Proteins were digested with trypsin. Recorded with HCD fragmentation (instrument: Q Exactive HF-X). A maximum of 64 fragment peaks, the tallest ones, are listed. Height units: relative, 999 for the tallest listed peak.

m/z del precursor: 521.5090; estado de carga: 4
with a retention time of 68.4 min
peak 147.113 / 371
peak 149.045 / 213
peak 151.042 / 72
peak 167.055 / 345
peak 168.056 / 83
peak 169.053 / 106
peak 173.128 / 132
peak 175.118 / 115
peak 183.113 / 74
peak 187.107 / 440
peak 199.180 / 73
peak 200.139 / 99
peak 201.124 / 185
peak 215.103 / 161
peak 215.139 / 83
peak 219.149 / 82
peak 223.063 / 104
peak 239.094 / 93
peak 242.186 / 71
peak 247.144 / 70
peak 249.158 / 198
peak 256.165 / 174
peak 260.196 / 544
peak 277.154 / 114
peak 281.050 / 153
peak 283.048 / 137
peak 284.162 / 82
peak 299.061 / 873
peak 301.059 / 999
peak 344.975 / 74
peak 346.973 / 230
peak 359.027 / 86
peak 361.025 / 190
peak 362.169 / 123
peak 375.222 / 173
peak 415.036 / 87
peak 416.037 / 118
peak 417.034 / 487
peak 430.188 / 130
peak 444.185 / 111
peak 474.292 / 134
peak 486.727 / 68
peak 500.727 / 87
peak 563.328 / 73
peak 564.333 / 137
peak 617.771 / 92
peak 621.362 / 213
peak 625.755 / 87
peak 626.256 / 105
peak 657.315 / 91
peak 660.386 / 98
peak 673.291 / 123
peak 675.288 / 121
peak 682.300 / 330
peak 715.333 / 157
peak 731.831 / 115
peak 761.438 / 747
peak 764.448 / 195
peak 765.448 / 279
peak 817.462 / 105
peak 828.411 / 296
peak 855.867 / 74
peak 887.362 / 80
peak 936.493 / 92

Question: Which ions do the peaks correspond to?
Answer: 147.113 y(1)+ +K, 260.196 y(2)+ +L, 375.222 y(3)+ +D, 474.292 y(4)+ +V, 621.362 y(5)+ +F, 936.493 y(8)+ +SEV, 657.315 y(16)+++, 201.124 b(2)+ +LS, 500.727 b(8)++, 617.771 b(10)++ +FS, 682.300 b(11)++ +E, 731.831 b(12)++ +V, 242.186 y(2)-H2O+, 183.113 b(2)-H2O+, 673.291 b(11)-H2O++, 173.128 a(2)+, 362.169 int FVD

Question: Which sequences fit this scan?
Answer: LSDFDREHFSEVFVDLK
Assignment confidence: 99%